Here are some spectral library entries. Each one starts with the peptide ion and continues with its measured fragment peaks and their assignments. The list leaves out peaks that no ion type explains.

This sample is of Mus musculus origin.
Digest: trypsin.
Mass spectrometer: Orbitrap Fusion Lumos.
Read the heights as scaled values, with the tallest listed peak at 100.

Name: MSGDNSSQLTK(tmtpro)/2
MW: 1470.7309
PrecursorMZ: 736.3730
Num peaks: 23
145.060 6 int(SG)
173.055 5 int(GD)
191.084 9 a2+
198.087 6 int(SQ-H2O)
201.069 12 b2-H2O+
202.082 7 int(NS)
216.097 8 int(SQ)
219.079 10 b2+
230.077 8 int(DN)
258.090 9 b3-H2O+
260.087 10 int(SGD)
287.098 5 int(GDN)
305.214 30 tag ion
374.130 14 int(SGDN)
391.127 11 b4+
451.319 73 y1+
505.169 5 b5+
534.356 6 y2-H2O+
552.366 100 y2+
665.451 54 y3+
776.483 15 y4-NH3+
793.509 13 y4+
880.541 21 y5+
Match confidence: 0.99

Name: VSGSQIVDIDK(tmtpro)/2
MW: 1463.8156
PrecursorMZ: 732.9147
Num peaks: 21
187.107 16 b2+
214.082 8 int(SGS-H2O)
226.118 13 b3-H2O+
232.092 9 int(SGS)
255.108 12 int(GSQ-H2O)
273.119 12 int(GSQ)
305.214 32 tag ion
313.150 10 b4-H2O+
329.181 7 int(SQI)
331.161 9 b4+
360.151 28 int(SGSQ)
441.208 9 b5-H2O+
451.319 100 y1+
459.219 15 b5+
544.308 6 a6+
566.346 63 y2+
572.303 6 b6+
679.430 36 y3+
794.456 53 y4+
893.524 48 y5+
1006.608 15 y6+
Match confidence: 0.99

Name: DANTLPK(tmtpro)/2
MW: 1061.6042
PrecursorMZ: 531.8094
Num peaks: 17
158.092 1 int(AN-CO)
159.076 9 a2+
186.087 4 int(AN)
187.071 10 b2+
188.103 4 int(NT-CO)
198.087 26 int(NT-H2O)
216.097 13 int(NT)
301.114 8 b3+
305.214 13 tag ion
374.166 2 a4+
384.151 29 b4-H2O+
385.134 2 b4-NH3+
402.161 11 b4+
451.319 27 y1+
497.234 2 b5-H2O+
548.372 100 y2+
661.455 4 y3+
Match confidence: 0.95